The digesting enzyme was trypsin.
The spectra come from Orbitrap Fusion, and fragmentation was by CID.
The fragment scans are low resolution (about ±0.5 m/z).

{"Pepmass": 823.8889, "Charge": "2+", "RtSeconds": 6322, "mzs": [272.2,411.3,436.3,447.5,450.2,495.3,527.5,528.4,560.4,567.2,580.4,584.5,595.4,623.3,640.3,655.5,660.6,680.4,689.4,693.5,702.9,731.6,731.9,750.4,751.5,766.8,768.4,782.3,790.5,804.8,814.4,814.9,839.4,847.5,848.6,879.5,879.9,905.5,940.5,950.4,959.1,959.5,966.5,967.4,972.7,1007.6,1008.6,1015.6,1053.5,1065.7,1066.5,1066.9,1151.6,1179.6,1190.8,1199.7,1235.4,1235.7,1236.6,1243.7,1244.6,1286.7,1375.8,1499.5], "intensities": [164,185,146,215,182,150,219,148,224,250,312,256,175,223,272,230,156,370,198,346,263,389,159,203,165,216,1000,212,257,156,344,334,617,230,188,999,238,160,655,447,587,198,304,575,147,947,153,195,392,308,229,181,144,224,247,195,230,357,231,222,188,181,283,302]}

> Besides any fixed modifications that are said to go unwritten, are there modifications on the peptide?
Negative.

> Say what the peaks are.
  411.3 y3 +YTK
  768.4 y6 +LDE
  839.4 y7 +A
  940.5 y8 +T
  1053.5 y9 +L
  527.5 y9^2
  495.3 b4
  879.5 b8
  689.4 b6-H2O
  750.4 y6-H2O or y13-H2O^2
  814.4 precursor-H2O^2

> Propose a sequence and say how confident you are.
EYSDVLTALDEYTK (99%)

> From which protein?
Uncharacterized protein (AB1Y20_013387, A0AB34IGJ4), residues 201 to 214.

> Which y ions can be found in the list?
y3, y6, y7, y8 and y9.

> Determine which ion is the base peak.
m/z 768.4 is identified as y6, representing the last 6 residues (LDEYTK), charge 1+.